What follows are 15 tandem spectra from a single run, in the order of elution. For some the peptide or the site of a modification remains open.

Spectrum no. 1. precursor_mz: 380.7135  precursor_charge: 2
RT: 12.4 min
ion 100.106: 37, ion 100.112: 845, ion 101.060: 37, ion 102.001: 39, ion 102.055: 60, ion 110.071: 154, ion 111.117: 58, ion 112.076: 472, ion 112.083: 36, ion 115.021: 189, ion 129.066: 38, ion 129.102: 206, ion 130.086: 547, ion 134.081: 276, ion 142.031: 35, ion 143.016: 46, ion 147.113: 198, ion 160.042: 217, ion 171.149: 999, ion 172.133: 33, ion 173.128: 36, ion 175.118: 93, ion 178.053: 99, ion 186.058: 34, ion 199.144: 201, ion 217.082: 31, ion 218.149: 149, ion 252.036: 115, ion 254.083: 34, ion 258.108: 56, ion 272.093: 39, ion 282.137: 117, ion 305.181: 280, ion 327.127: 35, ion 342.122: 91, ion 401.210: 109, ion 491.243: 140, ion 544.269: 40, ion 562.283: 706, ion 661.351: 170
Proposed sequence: VVAGESAK
Match confidence: 95%
Other possibilities: none
Bond coverage: 6 of 7; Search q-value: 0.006; Residues the ladder does not order: G4-E5
Ion assignments:
ion 100.106: 37 <none>, ion 100.112: 845 <none>, ion 101.060: 37 <none>, ion 102.001: 39 <none>, ion 102.055: 60 <imm(E)>, ion 110.071: 154 <none>, ion 111.117: 58 <none>, ion 112.076: 472 <none>, ion 112.083: 36 <none>, ion 115.021: 189 <none>, ion 129.066: 38 <internal AG>, ion 129.102: 206 <y1-H2O>, ion 130.086: 547 <y1-NH3>, ion 134.081: 276 <none>, ion 142.031: 35 <none>, ion 143.016: 46 <none>, ion 147.113: 198 <y1>, ion 160.042: 217 <none>, ion 171.149: 999 <a2>, ion 172.133: 33 <none>, ion 173.128: 36 <none>, ion 175.118: 93 <none>, ion 178.053: 99 <none>, ion 186.058: 34 <none>, ion 199.144: 201 <b2>, ion 217.082: 31 <internal ES>, ion 218.149: 149 <y2>, ion 252.036: 115 <none>, ion 254.083: 34 <none>, ion 258.108: 56 <internal AGE>, ion 272.093: 39 <none>, ion 282.137: 117 <none>, ion 305.181: 280 <y3>, ion 327.127: 35 <none>, ion 342.122: 91 <none>, ion 401.210: 109 <none>, ion 491.243: 140 <y5>, ion 544.269: 40 <y6-H2O>, ion 562.283: 706 <y6>, ion 661.351: 170 <y7>

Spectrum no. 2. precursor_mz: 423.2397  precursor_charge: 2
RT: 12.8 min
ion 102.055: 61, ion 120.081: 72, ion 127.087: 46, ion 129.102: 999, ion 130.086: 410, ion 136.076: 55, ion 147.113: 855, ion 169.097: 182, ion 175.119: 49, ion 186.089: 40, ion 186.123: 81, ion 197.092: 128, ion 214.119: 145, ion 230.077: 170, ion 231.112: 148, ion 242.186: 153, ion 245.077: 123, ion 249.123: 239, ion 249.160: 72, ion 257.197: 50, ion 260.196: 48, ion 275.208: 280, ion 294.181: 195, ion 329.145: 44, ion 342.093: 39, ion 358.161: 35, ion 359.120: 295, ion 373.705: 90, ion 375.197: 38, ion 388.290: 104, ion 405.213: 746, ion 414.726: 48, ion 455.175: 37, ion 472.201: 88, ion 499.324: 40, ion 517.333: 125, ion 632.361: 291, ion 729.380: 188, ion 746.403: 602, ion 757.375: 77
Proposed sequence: VNDELKK
Match confidence: 99%
Other possibilities: none
Bond coverage: 6 of 6; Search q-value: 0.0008; Residues the ladder does not order: none
Ion assignments:
ion 102.055: 61 <imm(E)>, ion 120.081: 72 <none>, ion 127.087: 46 <none>, ion 129.102: 999 <y1-H2O>, ion 130.086: 410 <y1-NH3>, ion 136.076: 55 <none>, ion 147.113: 855 <y1>, ion 169.097: 182 <none>, ion 175.119: 49 <none>, ion 186.089: 40 <none>, ion 186.123: 81 <a2>, ion 197.092: 128 <b2-NH3>, ion 214.119: 145 <b2>, ion 230.077: 170 <internal ND>, ion 231.112: 148 <none>, ion 242.186: 153 <internal LK>, ion 245.077: 123 <internal DE>, ion 249.123: 239 <none>, ion 249.160: 72 <none>, ion 257.197: 50 <y2-H2O>, ion 260.196: 48 <none>, ion 275.208: 280 <y2>, ion 294.181: 195 <none>, ion 329.145: 44 <b3>, ion 342.093: 39 <none>, ion 358.161: 35 <internal DEL>, ion 359.120: 295 <internal NDE>, ion 373.705: 90 <y6++>, ion 375.197: 38 <none>, ion 388.290: 104 <y3>, ion 405.213: 746 <none>, ion 414.726: 48 <prec-NH3++>, ion 455.175: 37 <none>, ion 472.201: 88 <internal NDEL>, ion 499.324: 40 <y4-H2O>, ion 517.333: 125 <y4>, ion 632.361: 291 <y5>, ion 729.380: 188 <y6-NH3>, ion 746.403: 602 <y6>, ion 757.375: 77 <none>

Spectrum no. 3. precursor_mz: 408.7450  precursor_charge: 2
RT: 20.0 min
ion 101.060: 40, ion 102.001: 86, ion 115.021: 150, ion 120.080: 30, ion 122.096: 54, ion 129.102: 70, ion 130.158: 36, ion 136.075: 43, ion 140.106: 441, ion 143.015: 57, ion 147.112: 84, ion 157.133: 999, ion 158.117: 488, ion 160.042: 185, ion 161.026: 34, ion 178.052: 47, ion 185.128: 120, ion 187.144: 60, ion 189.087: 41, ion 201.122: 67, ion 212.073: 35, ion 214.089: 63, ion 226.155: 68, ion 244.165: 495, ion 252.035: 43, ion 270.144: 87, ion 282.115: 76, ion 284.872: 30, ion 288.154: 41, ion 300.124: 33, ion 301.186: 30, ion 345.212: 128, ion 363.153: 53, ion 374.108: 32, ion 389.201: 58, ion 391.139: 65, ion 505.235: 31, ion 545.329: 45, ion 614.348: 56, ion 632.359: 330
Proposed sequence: AISTVTPK
Match confidence: 90%
Other possibilities: none
Bond coverage: 5 of 7; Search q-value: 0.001; Residues the ladder does not order: A1-I2, T4-V5
Ion assignments:
ion 101.060: 40 <none>, ion 102.001: 86 <none>, ion 115.021: 150 <none>, ion 120.080: 30 <none>, ion 122.096: 54 <none>, ion 129.102: 70 <y1-H2O>, ion 130.158: 36 <none>, ion 136.075: 43 <none>, ion 140.106: 441 <none>, ion 143.015: 57 <none>, ion 147.112: 84 <y1>, ion 157.133: 999 <a2>, ion 158.117: 488 <none>, ion 160.042: 185 <none>, ion 161.026: 34 <none>, ion 178.052: 47 <none>, ion 185.128: 120 <b2>, ion 187.144: 60 <none>, ion 189.087: 41 <internal ST>, ion 201.122: 67 <internal IS>, ion 212.073: 35 <none>, ion 214.089: 63 <none>, ion 226.155: 68 <y2-H2O>, ion 244.165: 495 <y2>, ion 252.035: 43 <none>, ion 270.144: 87 <internal STV-H2O>, ion 282.115: 76 <none>, ion 284.872: 30 <none>, ion 288.154: 41 <internal STV>, ion 300.124: 33 <none>, ion 301.186: 30 <none>, ion 345.212: 128 <y3>, ion 363.153: 53 <none>, ion 374.108: 32 <none>, ion 389.201: 58 <internal STVT>, ion 391.139: 65 <none>, ion 505.235: 31 <none>, ion 545.329: 45 <y5>, ion 614.348: 56 <y6-H2O>, ion 632.359: 330 <y6>

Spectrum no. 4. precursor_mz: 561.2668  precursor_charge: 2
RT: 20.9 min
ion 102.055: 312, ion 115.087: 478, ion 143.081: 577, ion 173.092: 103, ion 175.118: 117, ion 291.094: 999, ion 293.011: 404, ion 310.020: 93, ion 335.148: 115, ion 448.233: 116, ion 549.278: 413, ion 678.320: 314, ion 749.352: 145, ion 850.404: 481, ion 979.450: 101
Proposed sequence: AAETAETLC(+57.02)R
Match confidence: 99%
Other possibilities: none
Bond coverage: 8 of 9; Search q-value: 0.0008; Residues the ladder does not order: none
Ion assignments:
ion 102.055: 312 <imm(E)>, ion 115.087: 478 <a2>, ion 143.081: 577 <b2>, ion 173.092: 103 <internal TA>, ion 175.118: 117 <y1>, ion 291.094: 999 <none>, ion 293.011: 404 <none>, ion 310.020: 93 <none>, ion 335.148: 115 <y2>, ion 448.233: 116 <y3>, ion 549.278: 413 <y4>, ion 678.320: 314 <y5>, ion 749.352: 145 <y6>, ion 850.404: 481 <y7>, ion 979.450: 101 <y8>

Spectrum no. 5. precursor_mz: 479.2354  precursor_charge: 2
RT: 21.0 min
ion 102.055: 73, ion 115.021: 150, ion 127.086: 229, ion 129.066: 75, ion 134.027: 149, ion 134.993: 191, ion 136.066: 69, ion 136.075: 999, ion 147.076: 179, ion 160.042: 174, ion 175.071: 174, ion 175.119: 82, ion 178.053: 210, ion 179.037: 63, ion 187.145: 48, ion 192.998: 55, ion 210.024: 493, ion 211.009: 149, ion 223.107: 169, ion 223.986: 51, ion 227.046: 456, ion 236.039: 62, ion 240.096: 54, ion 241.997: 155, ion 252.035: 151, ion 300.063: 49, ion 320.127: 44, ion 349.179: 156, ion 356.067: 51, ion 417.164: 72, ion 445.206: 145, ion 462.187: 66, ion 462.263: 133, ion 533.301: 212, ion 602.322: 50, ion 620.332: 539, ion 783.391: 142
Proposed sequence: SSYSALSSR
Match confidence: 99%
Other possibilities: none
Bond coverage: 6 of 8; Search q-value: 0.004; Residues the ladder does not order: none
Ion assignments:
ion 102.055: 73 <none>, ion 115.021: 150 <none>, ion 127.086: 229 <none>, ion 129.066: 75 <none>, ion 134.027: 149 <none>, ion 134.993: 191 <none>, ion 136.066: 69 <none>, ion 136.075: 999 <imm(Y)>, ion 147.076: 179 <a2>, ion 160.042: 174 <none>, ion 175.071: 174 <b2>, ion 175.119: 82 <y1>, ion 178.053: 210 <none>, ion 179.037: 63 <none>, ion 187.145: 48 <none>, ion 192.998: 55 <none>, ion 210.024: 493 <none>, ion 211.009: 149 <none>, ion 223.107: 169 <none>, ion 223.986: 51 <none>, ion 227.046: 456 <none>, ion 236.039: 62 <none>, ion 240.096: 54 <none>, ion 241.997: 155 <none>, ion 252.035: 151 <none>, ion 300.063: 49 <none>, ion 320.127: 44 <b3-H2O>, ion 349.179: 156 <y3>, ion 356.067: 51 <none>, ion 417.164: 72 <none>, ion 445.206: 145 <none>, ion 462.187: 66 <none>, ion 462.263: 133 <y4>, ion 533.301: 212 <y5>, ion 602.322: 50 <y6-H2O>, ion 620.332: 539 <y6>, ion 783.391: 142 <y7>

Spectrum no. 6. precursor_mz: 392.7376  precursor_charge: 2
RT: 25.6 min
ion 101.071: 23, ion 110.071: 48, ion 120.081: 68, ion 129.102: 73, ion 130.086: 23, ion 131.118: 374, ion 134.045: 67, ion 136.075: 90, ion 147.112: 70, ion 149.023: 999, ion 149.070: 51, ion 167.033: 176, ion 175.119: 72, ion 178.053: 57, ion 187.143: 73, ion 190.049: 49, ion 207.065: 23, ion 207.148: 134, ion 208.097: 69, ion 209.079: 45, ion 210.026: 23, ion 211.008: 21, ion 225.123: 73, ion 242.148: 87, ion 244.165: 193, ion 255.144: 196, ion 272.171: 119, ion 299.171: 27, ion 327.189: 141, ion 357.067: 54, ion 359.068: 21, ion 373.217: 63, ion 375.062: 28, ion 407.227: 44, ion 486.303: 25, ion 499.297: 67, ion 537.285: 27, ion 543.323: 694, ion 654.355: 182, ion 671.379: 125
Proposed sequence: LQGLTPR
Match confidence: 99%
Other possibilities: none
Bond coverage: 6 of 6; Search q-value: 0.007; Residues the ladder does not order: none
Ion assignments:
ion 101.071: 23 <imm(Q)>, ion 110.071: 48 <none>, ion 120.081: 68 <none>, ion 129.102: 73 <none>, ion 130.086: 23 <none>, ion 131.118: 374 <none>, ion 134.045: 67 <none>, ion 136.075: 90 <none>, ion 147.112: 70 <none>, ion 149.023: 999 <none>, ion 149.070: 51 <none>, ion 167.033: 176 <none>, ion 175.119: 72 <y1>, ion 178.053: 57 <none>, ion 187.143: 73 <none>, ion 190.049: 49 <none>, ion 207.065: 23 <none>, ion 207.148: 134 <none>, ion 208.097: 69 <none>, ion 209.079: 45 <none>, ion 210.026: 23 <none>, ion 211.008: 21 <none>, ion 225.123: 73 <b2-NH3>, ion 242.148: 87 <b2>, ion 244.165: 193 <none>, ion 255.144: 196 <y2-NH3>, ion 272.171: 119 <y2>, ion 299.171: 27 <b3>, ion 327.189: 141 <y6-H2O++>, ion 357.067: 54 <none>, ion 359.068: 21 <none>, ion 373.217: 63 <y3>, ion 375.062: 28 <none>, ion 407.227: 44 <none>, ion 486.303: 25 <y4>, ion 499.297: 67 <none>, ion 537.285: 27 <none>, ion 543.323: 694 <y5>, ion 654.355: 182 <y6-NH3>, ion 671.379: 125 <y6>

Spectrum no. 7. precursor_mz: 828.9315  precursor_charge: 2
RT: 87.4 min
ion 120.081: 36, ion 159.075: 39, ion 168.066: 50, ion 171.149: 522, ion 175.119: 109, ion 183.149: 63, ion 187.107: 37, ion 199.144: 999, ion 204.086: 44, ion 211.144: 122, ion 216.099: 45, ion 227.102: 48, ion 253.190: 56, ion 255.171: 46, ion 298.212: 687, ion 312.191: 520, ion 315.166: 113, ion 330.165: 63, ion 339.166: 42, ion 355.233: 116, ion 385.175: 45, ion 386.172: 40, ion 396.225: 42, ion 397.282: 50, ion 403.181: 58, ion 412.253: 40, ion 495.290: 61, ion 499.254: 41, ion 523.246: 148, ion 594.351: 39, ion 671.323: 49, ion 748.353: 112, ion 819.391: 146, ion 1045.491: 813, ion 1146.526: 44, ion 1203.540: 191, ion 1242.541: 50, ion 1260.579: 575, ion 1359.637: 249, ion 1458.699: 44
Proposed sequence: VVVVGGTPEAAASTNER
Match confidence: 99%
Other possibilities: none
Bond coverage: 9 of 16; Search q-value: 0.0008; Residues the ladder does not order: P8-E9, A11-E16
Ion assignments:
ion 120.081: 36 <none>, ion 159.075: 39 <internal GT>, ion 168.066: 50 <none>, ion 171.149: 522 <a2>, ion 175.119: 109 <y1>, ion 183.149: 63 <none>, ion 187.107: 37 <none>, ion 199.144: 999 <b2>, ion 204.086: 44 <none>, ion 211.144: 122 <none>, ion 216.099: 45 <none>, ion 227.102: 48 <internal PE>, ion 253.190: 56 <none>, ion 255.171: 46 <none>, ion 298.212: 687 <b3>, ion 312.191: 520 <none>, ion 315.166: 113 <internal VGGT>, ion 330.165: 63 <none>, ion 339.166: 42 <none>, ion 355.233: 116 <internal VVVG>, ion 385.175: 45 <none>, ion 386.172: 40 <none>, ion 396.225: 42 <none>, ion 397.282: 50 <b4>, ion 403.181: 58 <none>, ion 412.253: 40 <none>, ion 495.290: 61 <none>, ion 499.254: 41 <none>, ion 523.246: 148 <y10++>, ion 594.351: 39 <b7-H2O>, ion 671.323: 49 <y14-H2O++>, ion 748.353: 112 <y7>, ion 819.391: 146 <y8>, ion 1045.491: 813 <y10>, ion 1146.526: 44 <y11>, ion 1203.540: 191 <y12>, ion 1242.541: 50 <y13-H2O>, ion 1260.579: 575 <y13>, ion 1359.637: 249 <y14>, ion 1458.699: 44 <y15>

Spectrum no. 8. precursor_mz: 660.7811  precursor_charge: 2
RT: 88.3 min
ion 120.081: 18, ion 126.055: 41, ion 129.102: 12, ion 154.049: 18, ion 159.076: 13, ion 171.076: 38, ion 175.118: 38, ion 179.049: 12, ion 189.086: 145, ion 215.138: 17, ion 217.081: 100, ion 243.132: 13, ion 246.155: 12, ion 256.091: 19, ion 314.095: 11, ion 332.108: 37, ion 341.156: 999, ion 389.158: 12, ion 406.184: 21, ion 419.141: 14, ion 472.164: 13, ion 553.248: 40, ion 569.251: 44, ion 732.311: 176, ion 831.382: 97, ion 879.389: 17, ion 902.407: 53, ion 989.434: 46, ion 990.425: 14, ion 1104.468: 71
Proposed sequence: unknown

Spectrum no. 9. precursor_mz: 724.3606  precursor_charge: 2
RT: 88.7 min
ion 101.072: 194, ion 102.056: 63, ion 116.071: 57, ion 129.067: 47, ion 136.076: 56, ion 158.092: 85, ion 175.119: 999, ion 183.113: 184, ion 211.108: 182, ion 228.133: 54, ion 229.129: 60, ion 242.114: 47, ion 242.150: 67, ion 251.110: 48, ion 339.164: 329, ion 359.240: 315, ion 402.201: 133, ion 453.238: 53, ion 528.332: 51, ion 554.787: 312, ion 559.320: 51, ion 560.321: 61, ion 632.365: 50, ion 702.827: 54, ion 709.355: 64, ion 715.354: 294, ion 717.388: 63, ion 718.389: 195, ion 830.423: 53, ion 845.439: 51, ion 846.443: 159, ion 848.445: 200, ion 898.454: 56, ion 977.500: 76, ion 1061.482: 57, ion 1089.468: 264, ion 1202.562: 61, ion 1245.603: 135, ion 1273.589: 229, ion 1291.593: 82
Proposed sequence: QRMADQPFDLAR
Match confidence: 75%
Other possibilities: none
Ion assignments:
ion 101.072: 194 <a1>, ion 102.056: 63 <none>, ion 116.071: 57 <none>, ion 129.067: 47 <none>, ion 136.076: 56 <none>, ion 158.092: 85 <y1-NH3>, ion 175.119: 999 <y1>, ion 183.113: 184 <none>, ion 211.108: 182 <none>, ion 228.133: 54 <none>, ion 229.129: 60 <y2-NH3>, ion 242.114: 47 <none>, ion 242.150: 67 <none>, ion 251.110: 48 <none>, ion 339.164: 329 <none>, ion 359.240: 315 <y3>, ion 402.201: 133 <none>, ion 453.238: 53 <none>, ion 528.332: 51 <none>, ion 554.787: 312 <none>, ion 559.320: 51 <none>, ion 560.321: 61 <none>, ion 632.365: 50 <none>, ion 702.827: 54 <none>, ion 709.355: 64 <none>, ion 715.354: 294 <prec-H2O++>, ion 717.388: 63 <none>, ion 718.389: 195 <y6>, ion 830.423: 53 <none>, ion 845.439: 51 <none>, ion 846.443: 159 <y7>, ion 848.445: 200 <none>, ion 898.454: 56 <none>, ion 977.500: 76 <none>, ion 1061.482: 57 <a9>, ion 1089.468: 264 <b9>, ion 1202.562: 61 <b10>, ion 1245.603: 135 <a11>, ion 1273.589: 229 <b11>, ion 1291.593: 82 <none>

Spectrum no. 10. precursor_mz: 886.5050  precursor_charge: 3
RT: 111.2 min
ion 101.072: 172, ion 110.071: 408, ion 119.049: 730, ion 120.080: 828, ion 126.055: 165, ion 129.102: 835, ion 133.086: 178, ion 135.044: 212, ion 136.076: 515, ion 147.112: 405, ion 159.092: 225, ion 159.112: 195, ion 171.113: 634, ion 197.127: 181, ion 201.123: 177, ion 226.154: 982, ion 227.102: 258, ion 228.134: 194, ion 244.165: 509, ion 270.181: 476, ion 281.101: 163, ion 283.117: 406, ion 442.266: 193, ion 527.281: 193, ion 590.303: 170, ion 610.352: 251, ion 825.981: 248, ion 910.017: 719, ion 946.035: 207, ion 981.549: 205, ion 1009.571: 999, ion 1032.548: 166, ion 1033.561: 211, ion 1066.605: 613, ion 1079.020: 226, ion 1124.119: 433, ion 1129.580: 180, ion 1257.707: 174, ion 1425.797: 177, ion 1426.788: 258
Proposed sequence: IGVAADIGAAPAPKPAPKPVPEPAPTPK
Match confidence: 90%
Other possibilities: none
Bond coverage: 12 of 27; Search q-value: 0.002; Residues the ladder does not order: I1-G2, A4-D6, G8-A10, P11-A12, P13-K14, P15-A16, P17-E22, P23-A24, P25-T26
Ion assignments:
ion 101.072: 172 <none>, ion 110.071: 408 <none>, ion 119.049: 730 <none>, ion 120.080: 828 <none>, ion 126.055: 165 <none>, ion 129.102: 835 <y1-H2O>, ion 133.086: 178 <none>, ion 135.044: 212 <none>, ion 136.076: 515 <none>, ion 147.112: 405 <y1>, ion 159.092: 225 <none>, ion 159.112: 195 <none>, ion 171.113: 634 <b2>, ion 197.127: 181 <none>, ion 201.123: 177 <none>, ion 226.154: 982 <y2-H2O>, ion 227.102: 258 <none>, ion 228.134: 194 <internal GVA>, ion 244.165: 509 <y2>, ion 270.181: 476 <b3>, ion 281.101: 163 <none>, ion 283.117: 406 <none>, ion 442.266: 193 <y4>, ion 527.281: 193 <b6>, ion 590.303: 170 <none>, ion 610.352: 251 <y6>, ion 825.981: 248 <y16++>, ion 910.017: 719 <y18++>, ion 946.035: 207 <none>, ion 981.549: 205 <none>, ion 1009.571: 999 <y21++>, ion 1032.548: 166 <none>, ion 1033.561: 211 <none>, ion 1066.605: 613 <none>, ion 1079.020: 226 <none>, ion 1124.119: 433 <none>, ion 1129.580: 180 <none>, ion 1257.707: 174 <y12>, ion 1425.797: 177 <y14>, ion 1426.788: 258 <y14 isotope>

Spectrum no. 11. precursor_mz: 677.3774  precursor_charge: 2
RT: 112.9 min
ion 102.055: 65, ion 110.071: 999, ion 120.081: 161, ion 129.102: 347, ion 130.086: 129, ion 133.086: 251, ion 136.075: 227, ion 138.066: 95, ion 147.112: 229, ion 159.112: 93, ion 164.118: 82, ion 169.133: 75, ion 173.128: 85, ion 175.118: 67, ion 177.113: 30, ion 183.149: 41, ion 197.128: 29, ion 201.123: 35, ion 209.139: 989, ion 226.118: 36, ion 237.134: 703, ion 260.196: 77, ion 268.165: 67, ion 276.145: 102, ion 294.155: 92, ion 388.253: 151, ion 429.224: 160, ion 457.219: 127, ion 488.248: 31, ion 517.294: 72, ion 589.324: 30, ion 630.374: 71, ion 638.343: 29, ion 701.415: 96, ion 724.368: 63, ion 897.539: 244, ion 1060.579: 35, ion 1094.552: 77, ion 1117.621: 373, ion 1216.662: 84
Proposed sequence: HVGYPVALEGALK
Match confidence: 99%
Other possibilities: none
Bond coverage: 9 of 12; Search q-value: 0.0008; Residues the ladder does not order: H1-V2, P5-V6, G10-A11
Ion assignments:
ion 102.055: 65 <imm(E)>, ion 110.071: 999 <imm(H)>, ion 120.081: 161 <none>, ion 129.102: 347 <y1-H2O>, ion 130.086: 129 <y1-NH3>, ion 133.086: 251 <none>, ion 136.075: 227 <imm(Y)>, ion 138.066: 95 <none>, ion 147.112: 229 <y1>, ion 159.112: 93 <none>, ion 164.118: 82 <none>, ion 169.133: 75 <internal PV-CO>, ion 173.128: 85 <none>, ion 175.118: 67 <none>, ion 177.113: 30 <none>, ion 183.149: 41 <none>, ion 197.128: 29 <internal PV>, ion 201.123: 35 <none>, ion 209.139: 989 <a2>, ion 226.118: 36 <none>, ion 237.134: 703 <b2>, ion 260.196: 77 <y2>, ion 268.165: 67 <internal PVA>, ion 276.145: 102 <b3-H2O>, ion 294.155: 92 <b3>, ion 388.253: 151 <y4>, ion 429.224: 160 <a4>, ion 457.219: 127 <b4>, ion 488.248: 31 <none>, ion 517.294: 72 <y5>, ion 589.324: 30 <none>, ion 630.374: 71 <y6>, ion 638.343: 29 <none>, ion 701.415: 96 <y7>, ion 724.368: 63 <b7>, ion 897.539: 244 <y9>, ion 1060.579: 35 <none>, ion 1094.552: 77 <b11>, ion 1117.621: 373 <y11>, ion 1216.662: 84 <none>

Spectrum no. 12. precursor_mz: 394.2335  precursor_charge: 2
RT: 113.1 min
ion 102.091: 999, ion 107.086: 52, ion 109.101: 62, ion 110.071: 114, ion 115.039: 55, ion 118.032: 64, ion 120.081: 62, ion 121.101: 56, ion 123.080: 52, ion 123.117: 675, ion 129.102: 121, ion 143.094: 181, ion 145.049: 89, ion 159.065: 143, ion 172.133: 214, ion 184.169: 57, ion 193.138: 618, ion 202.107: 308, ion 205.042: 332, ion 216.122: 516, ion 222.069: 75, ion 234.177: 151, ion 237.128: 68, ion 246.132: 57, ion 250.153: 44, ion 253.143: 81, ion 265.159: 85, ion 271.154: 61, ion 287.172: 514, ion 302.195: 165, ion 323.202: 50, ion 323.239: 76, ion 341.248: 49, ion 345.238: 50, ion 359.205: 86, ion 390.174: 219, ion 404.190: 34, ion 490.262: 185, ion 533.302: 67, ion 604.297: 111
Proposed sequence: no peptide assigned

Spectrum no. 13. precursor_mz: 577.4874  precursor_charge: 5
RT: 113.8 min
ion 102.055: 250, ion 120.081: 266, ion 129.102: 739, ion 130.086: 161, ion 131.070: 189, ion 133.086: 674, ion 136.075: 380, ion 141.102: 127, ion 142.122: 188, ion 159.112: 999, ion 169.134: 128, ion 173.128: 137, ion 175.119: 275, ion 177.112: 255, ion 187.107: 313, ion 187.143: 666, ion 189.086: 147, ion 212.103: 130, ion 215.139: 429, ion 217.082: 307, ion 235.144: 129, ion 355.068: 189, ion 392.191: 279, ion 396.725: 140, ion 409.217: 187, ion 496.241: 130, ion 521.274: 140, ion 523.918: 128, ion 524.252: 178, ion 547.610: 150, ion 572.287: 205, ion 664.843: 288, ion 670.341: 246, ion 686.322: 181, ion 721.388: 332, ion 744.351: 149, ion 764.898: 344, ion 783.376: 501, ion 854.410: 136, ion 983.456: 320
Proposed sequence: ITPAGLKESHPHDVAM(+15.99)TVEAPNYYAR
Match confidence: 90%
Other possibilities: none
Bond coverage: 8 of 25; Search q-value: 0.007; Residues the ladder does not order: I1-T2, P3-V18, Y24-A25
Ion assignments:
ion 102.055: 250 <imm(E)>, ion 120.081: 266 <none>, ion 129.102: 739 <none>, ion 130.086: 161 <none>, ion 131.070: 189 <none>, ion 133.086: 674 <none>, ion 136.075: 380 <imm(Y)>, ion 141.102: 127 <none>, ion 142.122: 188 <none>, ion 159.112: 999 <none>, ion 169.134: 128 <none>, ion 173.128: 137 <none>, ion 175.119: 275 <y1>, ion 177.112: 255 <none>, ion 187.107: 313 <none>, ion 187.143: 666 <a2>, ion 189.086: 147 <none>, ion 212.103: 130 <none>, ion 215.139: 429 <b2>, ion 217.082: 307 <none>, ion 235.144: 129 <none>, ion 355.068: 189 <none>, ion 392.191: 279 <y6++>, ion 396.725: 140 <none>, ion 409.217: 187 <y3>, ion 496.241: 130 <none>, ion 521.274: 140 <none>, ion 523.918: 128 <none>, ion 524.252: 178 <none>, ion 547.610: 150 <none>, ion 572.287: 205 <y4>, ion 664.843: 288 <none>, ion 670.341: 246 <none>, ion 686.322: 181 <y5>, ion 721.388: 332 <none>, ion 744.351: 149 <none>, ion 764.898: 344 <none>, ion 783.376: 501 <y6>, ion 854.410: 136 <y7>, ion 983.456: 320 <y8>

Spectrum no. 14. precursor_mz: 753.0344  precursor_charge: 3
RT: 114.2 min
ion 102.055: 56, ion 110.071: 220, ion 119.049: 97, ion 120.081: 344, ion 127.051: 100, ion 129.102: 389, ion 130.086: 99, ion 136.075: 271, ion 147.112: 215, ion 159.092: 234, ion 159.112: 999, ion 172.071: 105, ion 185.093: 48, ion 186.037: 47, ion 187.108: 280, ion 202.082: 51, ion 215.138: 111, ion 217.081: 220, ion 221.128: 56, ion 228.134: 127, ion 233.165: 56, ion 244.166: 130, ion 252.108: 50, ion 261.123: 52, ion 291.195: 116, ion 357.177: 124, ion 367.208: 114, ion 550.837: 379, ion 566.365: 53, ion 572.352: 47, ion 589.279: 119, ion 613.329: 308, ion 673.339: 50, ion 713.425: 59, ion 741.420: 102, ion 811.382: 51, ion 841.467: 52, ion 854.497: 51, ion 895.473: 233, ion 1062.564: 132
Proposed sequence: not identified

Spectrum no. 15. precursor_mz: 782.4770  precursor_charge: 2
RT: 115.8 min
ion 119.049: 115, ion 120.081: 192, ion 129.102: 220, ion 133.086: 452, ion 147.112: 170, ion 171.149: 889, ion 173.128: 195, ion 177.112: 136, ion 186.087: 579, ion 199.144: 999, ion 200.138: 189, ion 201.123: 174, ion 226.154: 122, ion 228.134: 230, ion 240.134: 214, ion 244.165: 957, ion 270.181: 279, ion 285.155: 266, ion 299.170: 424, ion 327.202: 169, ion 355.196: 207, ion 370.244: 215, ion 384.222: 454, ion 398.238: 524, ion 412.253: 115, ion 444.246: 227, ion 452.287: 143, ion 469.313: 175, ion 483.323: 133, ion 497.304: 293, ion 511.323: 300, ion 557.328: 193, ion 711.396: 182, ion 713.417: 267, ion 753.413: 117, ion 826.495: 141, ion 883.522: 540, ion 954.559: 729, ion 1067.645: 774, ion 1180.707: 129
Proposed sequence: VVANILAGLGVIAEPK
Match confidence: 99%
Other possibilities: none
Bond coverage: 12 of 15; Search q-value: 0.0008; Residues the ladder does not order: G10-V11, A13-E14
Ion assignments:
ion 119.049: 115 <none>, ion 120.081: 192 <none>, ion 129.102: 220 <y1-H2O>, ion 133.086: 452 <none>, ion 147.112: 170 <y1>, ion 171.149: 889 <a2>, ion 173.128: 195 <none>, ion 177.112: 136 <none>, ion 186.087: 579 <internal AN>, ion 199.144: 999 <b2>, ion 200.138: 189 <internal NI-CO>, ion 201.123: 174 <none>, ion 226.154: 122 <y2-H2O>, ion 228.134: 230 <internal NI>, ion 240.134: 214 <none>, ion 244.165: 957 <y2>, ion 270.181: 279 <b3>, ion 285.155: 266 <internal VAN>, ion 299.170: 424 <internal ANI>, ion 327.202: 169 <internal GLGV>, ion 355.196: 207 <y3-H2O>, ion 370.244: 215 <none>, ion 384.222: 454 <b4>, ion 398.238: 524 <internal VANI>, ion 412.253: 115 <internal ANIL>, ion 444.246: 227 <y4>, ion 452.287: 143 <none>, ion 469.313: 175 <a5>, ion 483.323: 133 <none>, ion 497.304: 293 <b5>, ion 511.323: 300 <none>, ion 557.328: 193 <y5>, ion 711.396: 182 <none>, ion 713.417: 267 <y7>, ion 753.413: 117 <none>, ion 826.495: 141 <y8>, ion 883.522: 540 <y9>, ion 954.559: 729 <y10>, ion 1067.645: 774 <y11>, ion 1180.707: 129 <none>

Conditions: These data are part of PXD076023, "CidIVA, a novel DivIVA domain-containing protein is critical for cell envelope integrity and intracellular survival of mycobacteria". FLAG immunoprecipitation from cell lysates; reduction with TCEP, alkylation with iodoacetamide, trypsin digestion 16 h at 37 °C, C18 cleanup; LC-MS/MS on Orbitrap, Proteome Discoverer results. Conditions of this sample: organism: Mycobacterium smegmatis; material: cell lysate immunoprecipitate; treatment: anti-FLAG pull-down; time: 12 h growth. The digestion used trypsin. The mass spectrometer used was orbitrap, with HCD as the fragmentation method.